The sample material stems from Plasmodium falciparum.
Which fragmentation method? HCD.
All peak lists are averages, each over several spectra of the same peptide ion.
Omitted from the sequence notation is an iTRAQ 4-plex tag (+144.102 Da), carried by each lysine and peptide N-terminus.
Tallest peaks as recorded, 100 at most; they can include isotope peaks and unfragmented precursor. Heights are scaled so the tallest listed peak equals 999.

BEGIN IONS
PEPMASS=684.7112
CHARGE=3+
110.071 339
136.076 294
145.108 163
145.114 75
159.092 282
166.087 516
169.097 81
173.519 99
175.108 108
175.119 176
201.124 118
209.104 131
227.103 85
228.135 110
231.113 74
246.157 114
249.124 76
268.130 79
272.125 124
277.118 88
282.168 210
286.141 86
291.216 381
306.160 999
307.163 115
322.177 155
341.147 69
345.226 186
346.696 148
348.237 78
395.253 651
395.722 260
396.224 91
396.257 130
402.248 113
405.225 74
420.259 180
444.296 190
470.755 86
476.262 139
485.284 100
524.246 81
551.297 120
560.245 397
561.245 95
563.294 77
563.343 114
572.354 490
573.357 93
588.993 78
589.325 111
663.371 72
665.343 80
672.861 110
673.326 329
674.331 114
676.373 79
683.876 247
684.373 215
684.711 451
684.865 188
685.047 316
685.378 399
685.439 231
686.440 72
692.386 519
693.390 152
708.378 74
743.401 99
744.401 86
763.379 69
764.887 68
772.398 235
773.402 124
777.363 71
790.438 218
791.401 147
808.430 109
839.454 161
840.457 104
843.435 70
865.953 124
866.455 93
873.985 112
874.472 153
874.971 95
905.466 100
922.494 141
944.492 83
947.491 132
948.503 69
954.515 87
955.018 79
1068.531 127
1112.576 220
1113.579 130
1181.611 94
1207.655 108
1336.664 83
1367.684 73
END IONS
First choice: TVVQIWLYDKPDMR, probability 0.99
Chemical formula: C89[13C]6H150N22[15N]2O24S | Calculated mass: 2051.1118 Da | Matched intensity: 35% | Cleavages seen: 11 of 13 | Stretches of unproven order: K10-D12
What each peak is:
306.160  y2
572.354  b4
684.711  p³⁺
685.378  p³⁺ 13C2
685.047  p³⁺ 13C
136.076  imm. Y
159.092  imm. W
395.722  y5²⁺
790.438  y5
444.296  b3
345.226  b2
175.119  y1
145.108  whole tag
874.472  b12²⁺ 13C
1068.531  y7
551.297  int(YDK)
307.163  y2 13C
246.157  b1
873.985  b12²⁺
485.284  int(DKP)
905.466  y6
874.971  b12²⁺ 13C2
1181.611  y8
573.357  b4 13C
396.224  y5²⁺ 13C
1367.684  y9